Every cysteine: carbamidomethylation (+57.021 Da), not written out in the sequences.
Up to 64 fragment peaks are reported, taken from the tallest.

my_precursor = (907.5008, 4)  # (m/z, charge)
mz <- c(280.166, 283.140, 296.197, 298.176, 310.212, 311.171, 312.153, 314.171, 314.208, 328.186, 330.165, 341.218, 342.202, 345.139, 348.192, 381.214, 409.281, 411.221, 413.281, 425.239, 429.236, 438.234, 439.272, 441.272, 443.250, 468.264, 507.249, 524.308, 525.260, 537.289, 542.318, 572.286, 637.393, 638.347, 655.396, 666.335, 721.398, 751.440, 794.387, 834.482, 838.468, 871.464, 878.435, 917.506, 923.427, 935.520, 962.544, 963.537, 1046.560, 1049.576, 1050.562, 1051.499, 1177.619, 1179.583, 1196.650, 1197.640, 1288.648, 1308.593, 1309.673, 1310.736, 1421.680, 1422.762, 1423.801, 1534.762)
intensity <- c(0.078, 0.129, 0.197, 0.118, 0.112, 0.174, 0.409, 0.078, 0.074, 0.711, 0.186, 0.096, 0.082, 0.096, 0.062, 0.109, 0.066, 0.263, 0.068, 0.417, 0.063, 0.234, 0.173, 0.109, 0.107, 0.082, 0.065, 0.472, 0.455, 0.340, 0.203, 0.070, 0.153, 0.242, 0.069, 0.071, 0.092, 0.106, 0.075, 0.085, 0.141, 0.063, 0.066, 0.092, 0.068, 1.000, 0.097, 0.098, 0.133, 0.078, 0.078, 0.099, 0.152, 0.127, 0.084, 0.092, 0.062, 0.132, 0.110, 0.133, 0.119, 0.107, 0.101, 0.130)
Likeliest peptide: VLDLTIPVNKPGQLQSFLLSGTQNQPSLLSGFSK
Conf.: probable, 90%
Also possible: none
Elemental formula: C164H268N42O50
Intensity explained: 60%
Bonds covered: 11 of 33
Residues whose order the peaks leave open: V1-D3, P7-Q23, N24-Q25, L29-S30, F32-K34
Marked peaks: [(935.520, "y9"), (328.186, "b3"), (524.308, "b5-18"), (312.153, "int DLT-18"), (411.221, "y8-17^2+"), (638.347, "y6"), (438.234, "y4"), (542.318, "b5"), (296.197, "int LLS-18"), (330.165, "int DLT"), (311.171, "int PVN"), (637.393, "b6-18"), (1177.619, "y11"), (838.468, "y8"), (1046.560, "y10-17"), (283.140, "int PGQ"), (298.176, "int PSL"), (310.212, "int IPV"), (441.272, "b4"), (381.214, "y3"), (443.250, "int LDLT"), (751.440, "y7"), (917.506, "y9-18"), (342.202, "int LDL"), (468.264, "y9^2+"), (280.166, "int PSL-18"), (314.208, "int LLS"), (655.396, "b6"), (1288.648, "y12-17"), (348.192, "int SFL")]

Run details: Enzyme used for proteolysis: trypsin. Peptides were fragmented with HCD.